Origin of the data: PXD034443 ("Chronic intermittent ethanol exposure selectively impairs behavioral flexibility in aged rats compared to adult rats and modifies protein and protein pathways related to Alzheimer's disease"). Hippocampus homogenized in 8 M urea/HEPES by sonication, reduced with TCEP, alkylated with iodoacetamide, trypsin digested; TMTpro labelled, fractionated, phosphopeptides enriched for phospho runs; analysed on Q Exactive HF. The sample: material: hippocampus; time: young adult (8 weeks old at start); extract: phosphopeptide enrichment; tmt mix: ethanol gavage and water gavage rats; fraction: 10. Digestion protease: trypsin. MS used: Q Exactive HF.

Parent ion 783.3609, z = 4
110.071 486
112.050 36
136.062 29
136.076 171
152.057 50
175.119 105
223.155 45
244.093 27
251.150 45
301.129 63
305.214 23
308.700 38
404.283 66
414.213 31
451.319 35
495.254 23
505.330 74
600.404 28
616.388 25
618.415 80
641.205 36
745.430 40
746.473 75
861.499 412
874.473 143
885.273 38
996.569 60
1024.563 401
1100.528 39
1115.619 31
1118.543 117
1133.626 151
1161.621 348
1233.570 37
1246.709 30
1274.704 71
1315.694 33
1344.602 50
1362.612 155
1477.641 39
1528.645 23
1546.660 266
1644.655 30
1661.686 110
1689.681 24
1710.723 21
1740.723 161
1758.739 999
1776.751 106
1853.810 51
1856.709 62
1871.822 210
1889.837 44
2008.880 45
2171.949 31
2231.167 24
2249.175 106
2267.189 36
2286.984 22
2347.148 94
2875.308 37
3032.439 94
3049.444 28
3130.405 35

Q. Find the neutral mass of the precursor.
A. 3129.414 Da, where the mass equals 4 times (m/z − 1.00728).

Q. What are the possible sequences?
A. (tmtpro)-VTLQDYHLPDS(ph)DEDEDEETAIRR - 0.99

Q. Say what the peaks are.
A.
- immonium H, 110.071
- immonium Y, 136.076
- y1, 175.119
- int(HL-28), 223.155
- int(QD), 244.093
- int(HL), 251.150
- int(YH), 301.129
- whole tag, 305.214
- y5^2, 308.700
- b1, 404.283
- int(YHL), 414.213
- y8^2, 495.254
- b2, 505.330
- b3-18, 600.404
- y5, 616.388
- b3, 618.415
- y6, 745.430
- b4, 746.473
- b5, 861.499
- y7, 874.473
- a6, 996.569
- b6, 1024.563
- y9-18, 1100.528
- y9, 1118.543
- a7, 1133.626
- b7, 1161.621
- y10, 1233.570
- a8, 1246.709
- b8, 1274.704
- y11-18, 1344.602
- y11, 1362.612
- y12, 1477.641
- y13-98, 1546.660
- y14-98, 1661.686
- y15-98, 1758.739
- y15, 1856.709
- y16-98, 1871.822
- y17-98, 2008.880
- y18-98, 2171.949
- y19-98, 2286.984
- precursor, 3130.405